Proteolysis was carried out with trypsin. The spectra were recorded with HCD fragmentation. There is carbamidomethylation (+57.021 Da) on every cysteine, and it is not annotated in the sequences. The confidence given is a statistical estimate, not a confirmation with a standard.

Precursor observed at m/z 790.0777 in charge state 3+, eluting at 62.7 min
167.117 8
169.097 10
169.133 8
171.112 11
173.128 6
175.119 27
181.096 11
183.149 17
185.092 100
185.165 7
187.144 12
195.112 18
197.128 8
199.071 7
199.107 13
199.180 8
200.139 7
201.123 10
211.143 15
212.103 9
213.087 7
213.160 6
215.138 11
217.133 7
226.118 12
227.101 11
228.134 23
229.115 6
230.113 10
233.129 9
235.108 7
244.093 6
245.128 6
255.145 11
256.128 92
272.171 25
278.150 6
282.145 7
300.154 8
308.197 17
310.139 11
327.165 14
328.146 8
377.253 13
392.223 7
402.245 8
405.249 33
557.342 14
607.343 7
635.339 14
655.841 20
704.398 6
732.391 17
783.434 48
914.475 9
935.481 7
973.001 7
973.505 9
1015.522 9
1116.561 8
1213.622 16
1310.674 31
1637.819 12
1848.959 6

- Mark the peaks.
  int PP-28: 167.117
int AP: 169.097
int PT-28: 171.112
y1: 175.119
int PT-18: 181.096
int PL-28: 183.149
b2: 185.092
int PP: 195.112
int PT: 199.107
int PL: 211.143
int EP: 227.101
a3: 228.134
y2-17: 255.145
b3: 256.128
y2: 272.171
int PTT-18: 282.145
int PTT: 300.154
int PPL: 308.197
b4: 327.165
y7^2+: 392.223
int PPPL: 405.249
y5: 557.342
int PPLPTE: 635.339
y12^2+: 655.841
y7: 783.434
y8: 914.475
y18^2+: 973.001
y18^2+ 13C: 973.505
y9: 1015.522
y10: 1116.561
y11: 1213.622
y12: 1310.674
y15: 1637.819

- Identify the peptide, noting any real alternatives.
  {"[Acetyl]-AAAAPPPLPTEPPTTMPETALPR": "confident"}

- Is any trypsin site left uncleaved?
  Zero missed sites.

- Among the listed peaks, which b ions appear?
  b2, b3 and b4.

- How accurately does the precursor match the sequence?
  The theoretical value, m/z 790.0788, yields a relative error of -1.3 ppm.